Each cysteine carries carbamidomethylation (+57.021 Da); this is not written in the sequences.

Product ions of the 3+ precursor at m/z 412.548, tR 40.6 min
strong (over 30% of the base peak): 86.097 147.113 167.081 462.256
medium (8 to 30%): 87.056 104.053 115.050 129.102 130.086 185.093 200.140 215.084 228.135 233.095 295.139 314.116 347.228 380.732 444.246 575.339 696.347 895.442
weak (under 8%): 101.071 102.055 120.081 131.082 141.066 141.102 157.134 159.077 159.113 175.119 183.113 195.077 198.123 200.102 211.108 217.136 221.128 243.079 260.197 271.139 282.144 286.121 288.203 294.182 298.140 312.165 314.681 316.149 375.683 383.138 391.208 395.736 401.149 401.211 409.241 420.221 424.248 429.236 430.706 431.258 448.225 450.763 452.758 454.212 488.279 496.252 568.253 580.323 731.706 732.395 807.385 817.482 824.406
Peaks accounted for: 147.113: y1 +K, 260.197: y2 +L, 347.228: y3 +S, 462.256: y4 +D, 575.339: y5 +L, 817.482: y6 +K(+114.04), 409.241: y6²⁺, 452.758: y7²⁺ +S, 488.279: y8²⁺ +A, 129.102: y1-H2O, 130.086: y1-NH3, 444.246: y4-H2O, 243.079: b2-H2O, 314.116: b3-H2O, 401.149: b4-H2O, 102.055: a1, 233.095: a2, 131.082: int(AS-CO), 141.066: int(AS-H2O), 159.077: int(AS), 298.140: int(LDS-H2O), 316.149: int(LDS), 429.236: int(LDSL), 86.097: imm L/I, 104.053: imm M
Peptide candidates: {"EMASK(+114.04)LDSLK": 0.99}
Mods: a diglycine remnant of ubiquitin on K5
Elemental formula: C51H90N14O19S
Calculated monoisotopic mass: 1234.6227 Da
Cleavages seen: 8 of 9
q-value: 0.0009
Measured neutral mass: 1234.622 Da

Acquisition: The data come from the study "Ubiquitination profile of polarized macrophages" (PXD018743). Biological source: Mus musculus. Digestion: trypsin. Mass spectrometer: Q Exactive. Fragmentation method: HCD.